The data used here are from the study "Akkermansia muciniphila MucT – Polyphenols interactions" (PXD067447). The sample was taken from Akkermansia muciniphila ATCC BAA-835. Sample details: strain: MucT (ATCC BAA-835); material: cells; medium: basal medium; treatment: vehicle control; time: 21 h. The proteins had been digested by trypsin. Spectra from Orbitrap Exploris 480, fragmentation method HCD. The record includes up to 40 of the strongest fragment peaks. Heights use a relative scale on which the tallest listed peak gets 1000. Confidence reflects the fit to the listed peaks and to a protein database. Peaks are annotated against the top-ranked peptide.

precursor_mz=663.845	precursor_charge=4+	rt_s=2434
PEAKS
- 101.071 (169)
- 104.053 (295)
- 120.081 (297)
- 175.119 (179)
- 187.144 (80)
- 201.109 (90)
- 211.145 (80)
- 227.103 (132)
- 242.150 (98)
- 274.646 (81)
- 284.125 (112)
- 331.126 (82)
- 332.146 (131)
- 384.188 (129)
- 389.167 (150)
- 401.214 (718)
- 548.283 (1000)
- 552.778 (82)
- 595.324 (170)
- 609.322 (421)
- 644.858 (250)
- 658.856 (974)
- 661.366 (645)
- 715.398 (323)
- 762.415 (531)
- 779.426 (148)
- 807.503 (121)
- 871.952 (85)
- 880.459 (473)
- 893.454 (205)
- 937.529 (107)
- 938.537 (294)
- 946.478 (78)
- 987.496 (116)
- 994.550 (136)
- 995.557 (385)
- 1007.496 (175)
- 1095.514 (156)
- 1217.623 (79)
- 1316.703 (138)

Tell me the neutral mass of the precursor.
2651.351 Da; that is (m/z − 1.00728) times 4.

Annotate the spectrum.
101.071 (Imm-Q), 104.053 (Imm-M), 120.081 (Imm-F), 175.119 (y(1)), 201.109 (y(3)(2+)), 211.145 (internal PL), 227.103 (internal PE), 242.150 (internal IQ), 274.646 (y(4)(2+)), 331.126 (internal QSD), 384.188 (y(3)-NH3), 401.214 (y(3)), 548.283 (y(4)), 552.778 (b(9)(2+)), 609.322 (b(10)(2+)), 658.856 (b(11)(2+)), 661.366 (y(5)), 715.398 (b(12)(2+)), 762.415 (y(6)), 779.426 (b(13)(2+)), 880.459 (b(15)(2+)), 893.454 (y(7)), 987.496 (b(17)-H2O(2+)), 1007.496 (b(8)), 1095.514 (y(9)), 1316.703 (b(11))

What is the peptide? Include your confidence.
  MSLKRDEFPLVIQSDMTLFPER (99%)
Looks chimeric with: YIRLIFMGPES [z=2] - 332.146 (y(3)), 389.167 (y(4)), 937.529 (b(7)), 994.550 (b(8))